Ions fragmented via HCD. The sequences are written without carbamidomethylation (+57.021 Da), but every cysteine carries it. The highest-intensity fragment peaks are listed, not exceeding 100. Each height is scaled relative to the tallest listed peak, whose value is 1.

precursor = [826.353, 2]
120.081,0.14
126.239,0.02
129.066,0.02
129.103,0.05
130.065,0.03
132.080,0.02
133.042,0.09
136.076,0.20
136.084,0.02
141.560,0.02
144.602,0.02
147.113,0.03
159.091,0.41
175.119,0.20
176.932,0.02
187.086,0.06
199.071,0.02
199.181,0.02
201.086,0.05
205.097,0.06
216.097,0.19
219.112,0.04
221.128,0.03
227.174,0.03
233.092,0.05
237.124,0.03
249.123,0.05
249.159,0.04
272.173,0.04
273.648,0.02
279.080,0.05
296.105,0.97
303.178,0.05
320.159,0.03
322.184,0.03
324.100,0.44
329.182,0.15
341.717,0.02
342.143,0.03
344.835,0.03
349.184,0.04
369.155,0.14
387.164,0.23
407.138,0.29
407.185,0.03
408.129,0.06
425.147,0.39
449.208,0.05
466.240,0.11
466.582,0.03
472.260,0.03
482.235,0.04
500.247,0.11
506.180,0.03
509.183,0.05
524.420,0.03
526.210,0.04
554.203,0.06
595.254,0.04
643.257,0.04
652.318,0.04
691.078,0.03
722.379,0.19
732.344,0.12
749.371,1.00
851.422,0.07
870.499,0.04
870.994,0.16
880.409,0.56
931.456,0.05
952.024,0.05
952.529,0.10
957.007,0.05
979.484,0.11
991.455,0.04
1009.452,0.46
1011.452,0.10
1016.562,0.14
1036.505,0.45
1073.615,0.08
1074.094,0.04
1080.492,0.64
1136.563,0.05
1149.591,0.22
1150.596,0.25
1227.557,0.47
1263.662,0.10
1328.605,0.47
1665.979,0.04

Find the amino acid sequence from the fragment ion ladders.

A precursor at m/z 826.353 with charge 2+ means a neutral mass of 1650.691 Da.

The y ions, taken from the C-terminus, build up from water plus a proton (19.018):
y1 175.119: +156.101 = R
y2 303.178: +128.059 = Q
y3 466.240: +163.062 = Y
y4 652.318: +186.078 = W
y5 749.371: +97.053 = P
y6 880.409: +131.038 = M
y7 1009.452: +129.043 = E
y8 1080.492: +71.040 = A
y9 1227.557: +147.065 = F
y10 1328.605: +101.048 = T
Whole peptide (MH+) minus the last y ion: 323.09 = a mass that would fit C(+57.02) + Y

b series (read from the N-terminus; start 1.007, a proton):
b2 324.100: +323.093 = a mass that would fit C(+57.02) + Y
b3 425.147: +101.047 = T
b5 643.257: +218.110 = a mass that would fit A + F

These singly charged ions give only part of the sequence: [323.093 Da]TFAEMPWYQR.

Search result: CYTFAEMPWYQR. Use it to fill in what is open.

- C[Carbamidomethyl]Y: calculated 323.094, observed 323.093
The whole peptide comes to 1650.696 Da, against 1650.691 measured.

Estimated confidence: confident
What each peak is: 120.081 [imm F] | 133.042 [a(1)] | 136.076 [imm Y] | 159.091 [imm W] | 175.119 [y(1)] | 201.086 [int. AE] | 219.112 [int. FA] | 221.128 [int. TF-CO] | 249.123 [int. TF] | 296.105 [a(2)] | 303.178 [y(2)] | 320.159 [int. TFA] | 324.100 [b(2)] | 407.138 [b(3)-H2O] | 425.147 [b(3)] | 449.208 [y(3)-NH3] | 466.240 [y(3)] | 554.203 [b(4)-H2O] | 643.257 [b(5)] | 652.318 [y(4)] | 732.344 [y(5)-NH3] | 749.371 [y(5)] | 880.409 [y(6)] | 1009.452 [y(7)] | 1080.492 [y(8)] | 1227.557 [y(9)] | 1328.605 [y(10)]